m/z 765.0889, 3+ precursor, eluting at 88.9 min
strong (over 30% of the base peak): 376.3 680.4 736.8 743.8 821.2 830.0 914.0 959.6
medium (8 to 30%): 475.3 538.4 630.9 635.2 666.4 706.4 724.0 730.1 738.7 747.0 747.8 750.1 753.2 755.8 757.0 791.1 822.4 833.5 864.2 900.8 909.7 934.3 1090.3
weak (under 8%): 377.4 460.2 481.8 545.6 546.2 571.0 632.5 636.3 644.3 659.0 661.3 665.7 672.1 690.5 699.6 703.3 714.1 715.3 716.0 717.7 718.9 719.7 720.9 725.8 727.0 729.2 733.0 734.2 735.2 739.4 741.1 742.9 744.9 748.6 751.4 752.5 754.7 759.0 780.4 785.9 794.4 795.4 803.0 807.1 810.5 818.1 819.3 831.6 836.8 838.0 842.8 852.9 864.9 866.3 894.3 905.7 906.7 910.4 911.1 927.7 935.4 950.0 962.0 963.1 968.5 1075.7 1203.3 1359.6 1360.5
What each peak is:
* 376.3 = y1 +K[+229.1629]
* 475.3 = y2 +V
* 635.2 = y3 +C[+57.0215]
* 706.4 = y4 +A
* 821.2 = y5 +D
* 934.3 = y6 +I
* 1090.3 = y8 +GV
* 666.4 = y10++ +IQ
* 661.3 = b5
* 833.5 = b7 +TA
* 538.4 = b9++ +EI
* 630.9 = b11++ +QG
* 1359.6 = b12 +V
* 680.4 = b12++
* 736.8 = b13++ +I
* 830.0 = b15++ +DA
* 959.6 = b17++ +C[+57.0215]V
* 377.4 = y1 13C
* 636.3 = y3 13C
* 822.4 = y5 13C
* 935.4 = y6 13C
* 1360.5 = b12 13C
Leading candidate: [+229.1629]-SGSTVTAEIQGVIDAC[+57.0215]VK[+229.1629]
Confidence: confident, 99%
PTMs: a TMT 6/10/11-plex tag on the N-terminus, carbamidomethylation on C16 and a TMT 6/10/11-plex tag on K18
Chemical formula: C92[13C]8H171N23[15N]2O33S
Calculated mass: 2292.2401 Da
Explained intensity: 46%
Bond coverage: 12 of 17
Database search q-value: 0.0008
Protein's organism: Mus musculus
Stretches of unproven order: S1-V5, T6-A7

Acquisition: Sample organism: Mus musculus. Protease: trypsin. Tandem mass spectra were obtained by CID. Low-resolution MS/MS; allow 0.5 m/z on fragment masses.